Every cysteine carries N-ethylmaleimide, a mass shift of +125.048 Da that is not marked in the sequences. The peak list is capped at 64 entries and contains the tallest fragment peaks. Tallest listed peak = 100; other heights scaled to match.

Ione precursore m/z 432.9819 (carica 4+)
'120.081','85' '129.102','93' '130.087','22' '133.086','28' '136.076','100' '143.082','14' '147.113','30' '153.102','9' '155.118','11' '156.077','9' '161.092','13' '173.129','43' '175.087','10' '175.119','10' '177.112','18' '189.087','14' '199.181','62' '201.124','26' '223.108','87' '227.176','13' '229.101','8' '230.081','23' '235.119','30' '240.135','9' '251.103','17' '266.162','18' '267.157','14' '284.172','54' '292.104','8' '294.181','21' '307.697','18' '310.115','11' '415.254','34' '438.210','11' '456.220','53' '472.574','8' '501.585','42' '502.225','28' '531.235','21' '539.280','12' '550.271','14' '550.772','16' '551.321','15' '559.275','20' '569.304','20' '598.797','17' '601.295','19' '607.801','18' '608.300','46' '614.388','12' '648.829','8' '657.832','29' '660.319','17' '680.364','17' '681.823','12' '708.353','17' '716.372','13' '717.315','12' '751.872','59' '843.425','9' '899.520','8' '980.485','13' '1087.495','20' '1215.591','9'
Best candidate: LLSTVKDEYEEKFK (confidence 99%)
PTMs: none
Elemental formula: C79H125N17O26
Precursor error: +0.2 ppm
Matched intensity: 50%
Bonds covered: 11 of 13
From protein: Tuberous sclerosis gene product-1 homolog (Tsc1, Q9U9A9)
Observed mass: 1727.898 Da
Order not fixed by the main ion series: D7-E8, E11-K12
What each peak is:
| m/z | ion |
|---|---|
| 120.081 | immonium F |
| 129.102 | y1-H2O |
| 130.087 | y1-NH3 |
| 136.076 | immonium Y |
| 147.113 | y1 |
| 161.092 | int(ST-CO) |
| 189.087 | int(ST) |
| 199.181 | a2 |
| 227.176 | b2 |
| 267.157 | y4-H2O^2 |
| 294.181 | y2 |
| 415.254 | b4 |
| 472.574 | y11^3 |
| 501.585 | y12^3 |
| 539.280 | y13^3 |
| 551.321 | y4 |
| 608.300 | y9^2 |
| 648.829 | y10-H2O^2 |
| 657.832 | y10^2 |
| 680.364 | y5 |
| 708.353 | y11^2 |
| 751.872 | y12^2 |
| 843.425 | y6 |
| 1087.495 | y8 |
| 1215.591 | y9 |
Apparently also in the isolation window: LSYM[Oxidation]PHTYFIGDHK, charge 4, m/z 431.96; its peaks: b2 201.124, y2 284.172, y4 456.220, y5 569.304, y6 716.372, y8 980.485

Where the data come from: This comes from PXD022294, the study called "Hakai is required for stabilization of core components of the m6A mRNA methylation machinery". Derived from Drosophila melanogaster. Proteins were digested with trypsin. Spectra were recorded on Q Exactive Plus using HCD fragmentation.